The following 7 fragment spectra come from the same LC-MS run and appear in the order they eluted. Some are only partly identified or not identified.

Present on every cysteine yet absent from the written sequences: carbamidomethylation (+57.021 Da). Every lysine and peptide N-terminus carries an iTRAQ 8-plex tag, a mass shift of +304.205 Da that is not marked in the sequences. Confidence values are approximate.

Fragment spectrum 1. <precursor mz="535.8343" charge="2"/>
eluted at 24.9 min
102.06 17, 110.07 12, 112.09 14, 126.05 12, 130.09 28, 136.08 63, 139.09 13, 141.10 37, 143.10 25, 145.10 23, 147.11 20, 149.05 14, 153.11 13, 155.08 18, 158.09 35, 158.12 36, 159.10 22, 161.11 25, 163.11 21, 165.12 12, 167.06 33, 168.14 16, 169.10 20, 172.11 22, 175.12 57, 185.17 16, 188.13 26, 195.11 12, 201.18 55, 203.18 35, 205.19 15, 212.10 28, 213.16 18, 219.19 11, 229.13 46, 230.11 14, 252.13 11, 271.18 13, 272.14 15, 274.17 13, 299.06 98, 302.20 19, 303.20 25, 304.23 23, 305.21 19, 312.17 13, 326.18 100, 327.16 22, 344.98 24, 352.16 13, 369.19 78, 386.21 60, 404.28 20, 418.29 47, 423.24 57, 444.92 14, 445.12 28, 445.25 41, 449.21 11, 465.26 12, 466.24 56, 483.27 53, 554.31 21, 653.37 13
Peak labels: 175.12 [y1 +R] | 386.21 [y4 +PGG] | 483.27 [y5 +P] | 554.31 [y6 +A] | 653.37 [y7 +V] | 418.29 [b1 +I] | 158.09 [y1-17] | 272.14 [y3-17] | 369.19 [y4-17] | 466.24 [y5-17] | 212.10 [int(PGG)] | 252.13 [int(PPG)] | 112.09 [Imm-R-17] | 305.21 [whole tag]
Suggested sequence: IVAPPGGR
Confidence: fairly confident, 95%
PTMs: only the fixed ones | Bonds covered: 5 of 7 | Precursor neutral mass: 1069.654 Da

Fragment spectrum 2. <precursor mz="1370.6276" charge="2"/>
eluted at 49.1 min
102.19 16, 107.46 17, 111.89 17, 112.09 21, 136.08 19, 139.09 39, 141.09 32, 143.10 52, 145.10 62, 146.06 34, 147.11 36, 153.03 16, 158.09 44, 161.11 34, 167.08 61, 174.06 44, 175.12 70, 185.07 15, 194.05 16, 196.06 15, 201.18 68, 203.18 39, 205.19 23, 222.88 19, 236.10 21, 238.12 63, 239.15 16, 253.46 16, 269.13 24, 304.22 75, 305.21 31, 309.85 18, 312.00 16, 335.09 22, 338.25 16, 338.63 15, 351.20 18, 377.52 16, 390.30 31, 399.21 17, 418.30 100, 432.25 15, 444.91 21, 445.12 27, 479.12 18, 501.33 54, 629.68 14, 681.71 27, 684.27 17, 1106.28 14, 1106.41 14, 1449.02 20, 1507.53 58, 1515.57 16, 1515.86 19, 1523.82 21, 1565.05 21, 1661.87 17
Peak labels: -
Suggested sequence: none found
Precursor neutral mass: 2739.241 Da

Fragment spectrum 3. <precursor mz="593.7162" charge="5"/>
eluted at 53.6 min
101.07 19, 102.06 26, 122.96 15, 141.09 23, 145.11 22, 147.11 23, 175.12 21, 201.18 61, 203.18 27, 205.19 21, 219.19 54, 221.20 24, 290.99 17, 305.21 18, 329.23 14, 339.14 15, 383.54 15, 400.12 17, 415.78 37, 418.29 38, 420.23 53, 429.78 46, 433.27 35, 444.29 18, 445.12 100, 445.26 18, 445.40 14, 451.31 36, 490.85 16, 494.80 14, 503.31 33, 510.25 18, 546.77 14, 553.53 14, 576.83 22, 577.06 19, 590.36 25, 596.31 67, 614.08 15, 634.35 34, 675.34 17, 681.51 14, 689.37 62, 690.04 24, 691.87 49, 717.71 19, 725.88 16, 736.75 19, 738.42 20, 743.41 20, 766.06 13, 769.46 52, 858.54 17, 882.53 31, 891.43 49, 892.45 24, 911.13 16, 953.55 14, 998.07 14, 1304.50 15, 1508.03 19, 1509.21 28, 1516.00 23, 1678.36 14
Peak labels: -
Suggested sequence: no confident match
Precursor neutral mass: 2963.545 Da

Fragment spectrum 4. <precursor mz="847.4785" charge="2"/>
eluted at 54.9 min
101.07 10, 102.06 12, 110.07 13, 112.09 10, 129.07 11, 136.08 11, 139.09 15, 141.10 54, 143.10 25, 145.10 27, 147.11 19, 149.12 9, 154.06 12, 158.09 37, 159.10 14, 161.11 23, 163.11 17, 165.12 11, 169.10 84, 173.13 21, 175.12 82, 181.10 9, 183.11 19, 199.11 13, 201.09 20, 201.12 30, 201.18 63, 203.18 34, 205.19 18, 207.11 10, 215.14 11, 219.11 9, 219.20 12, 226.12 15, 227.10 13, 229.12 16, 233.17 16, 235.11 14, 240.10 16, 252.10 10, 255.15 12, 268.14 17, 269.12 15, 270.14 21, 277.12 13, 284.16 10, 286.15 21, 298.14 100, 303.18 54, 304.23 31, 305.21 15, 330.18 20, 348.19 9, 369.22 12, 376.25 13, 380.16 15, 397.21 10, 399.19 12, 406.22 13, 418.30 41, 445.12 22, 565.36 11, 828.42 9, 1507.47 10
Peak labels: -
Suggested sequence: unassigned
Precursor neutral mass: 1692.942 Da

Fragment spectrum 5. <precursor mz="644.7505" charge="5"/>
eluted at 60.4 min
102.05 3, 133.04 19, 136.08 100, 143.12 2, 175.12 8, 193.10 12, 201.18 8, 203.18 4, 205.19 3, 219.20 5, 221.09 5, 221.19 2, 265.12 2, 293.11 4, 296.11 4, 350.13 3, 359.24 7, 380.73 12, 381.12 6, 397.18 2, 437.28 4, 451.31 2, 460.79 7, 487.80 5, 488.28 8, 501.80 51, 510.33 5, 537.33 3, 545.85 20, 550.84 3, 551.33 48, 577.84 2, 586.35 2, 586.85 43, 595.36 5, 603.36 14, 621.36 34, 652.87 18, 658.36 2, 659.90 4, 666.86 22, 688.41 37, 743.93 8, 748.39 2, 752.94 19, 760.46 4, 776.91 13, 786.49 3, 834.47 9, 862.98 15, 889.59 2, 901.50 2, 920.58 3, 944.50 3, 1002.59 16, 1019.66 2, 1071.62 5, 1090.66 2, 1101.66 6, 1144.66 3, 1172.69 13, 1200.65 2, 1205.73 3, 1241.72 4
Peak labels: 175.12 [y1 +R] | 359.24 [y3 +AL] | 488.28 [y4 +E] | 920.58 [y5 +K] | 460.79 [y5^2+] | 510.33 [y6^2+ +V] | 545.85 [y7^2+ +A] | 603.36 [y8^2+ +D] | 659.90 [y9^2+ +I] | 688.41 [y10^2+ +G] | 752.94 [y11^2+ +E] | 834.47 [y12^2+ +Y] | 862.98 [y13^2+ +G] | 944.50 [y14^2+ +Y] | 760.46 [b4] | 380.73 [b4^2+] | 437.28 [b5^2+ +I] | 1002.59 [b6 +E] | 501.80 [b6^2+] | 1101.66 [b7 +V] | 551.33 [b7^2+] | 1172.69 [b8 +A] | 586.85 [b8^2+] | 666.86 [b9^2+ +C] | 748.39 [b10^2+ +Y] | 776.91 [b11^2+ +G] | 537.33 [y7-17^2+] | 743.93 [y11-18^2+] | 658.36 [b9-17^2+] | 193.10 [int(YG-28)] | 221.09 [int(YG)] | 265.12 [int(YE-28)] | 293.11 [int(YE)] | 350.13 [int(GYE)] | 381.12 [int(CYG)] | 102.05 [Imm-E] | 133.04 [Imm-C(cam)] | 136.08 [Imm-Y]
Suggested sequence: IRADIEVACYGYEGIDAVKEALR
Confidence: confident, 99%
PTMs: only the fixed ones | Bonds covered: 18 of 22 | Precursor neutral mass: 3218.716 Da

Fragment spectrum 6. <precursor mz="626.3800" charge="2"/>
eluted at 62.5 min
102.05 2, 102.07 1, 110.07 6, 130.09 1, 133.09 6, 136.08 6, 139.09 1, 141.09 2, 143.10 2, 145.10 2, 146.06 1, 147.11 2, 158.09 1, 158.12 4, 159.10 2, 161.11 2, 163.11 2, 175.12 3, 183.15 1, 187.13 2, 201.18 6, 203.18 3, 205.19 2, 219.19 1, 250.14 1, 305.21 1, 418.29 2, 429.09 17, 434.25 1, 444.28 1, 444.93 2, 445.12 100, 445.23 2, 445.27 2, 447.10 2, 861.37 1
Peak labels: -
Suggested sequence: none found
Precursor neutral mass: 1250.745 Da

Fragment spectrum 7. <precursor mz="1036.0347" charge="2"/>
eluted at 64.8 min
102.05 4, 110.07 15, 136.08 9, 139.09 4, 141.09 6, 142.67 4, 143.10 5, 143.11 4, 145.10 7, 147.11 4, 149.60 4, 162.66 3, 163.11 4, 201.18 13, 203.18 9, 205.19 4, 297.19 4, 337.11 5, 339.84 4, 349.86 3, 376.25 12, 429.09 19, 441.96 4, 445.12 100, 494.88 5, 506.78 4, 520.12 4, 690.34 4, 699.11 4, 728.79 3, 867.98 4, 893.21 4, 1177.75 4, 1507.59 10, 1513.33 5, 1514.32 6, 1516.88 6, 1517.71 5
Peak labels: -
Suggested sequence: unknown
Precursor neutral mass: 2070.055 Da

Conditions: The sample is from Rattus rattus. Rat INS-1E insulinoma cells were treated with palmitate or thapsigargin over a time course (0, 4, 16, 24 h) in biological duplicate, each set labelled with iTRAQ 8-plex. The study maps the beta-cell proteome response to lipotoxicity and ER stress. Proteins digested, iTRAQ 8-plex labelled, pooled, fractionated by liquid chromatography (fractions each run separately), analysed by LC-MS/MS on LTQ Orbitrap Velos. Sample conditions: material: INS-1E insulinoma cells; strain: INS-1E. The digest was prepared with trypsin. Precursors were fragmented using HCD; instrument: LTQ Orbitrap Velos.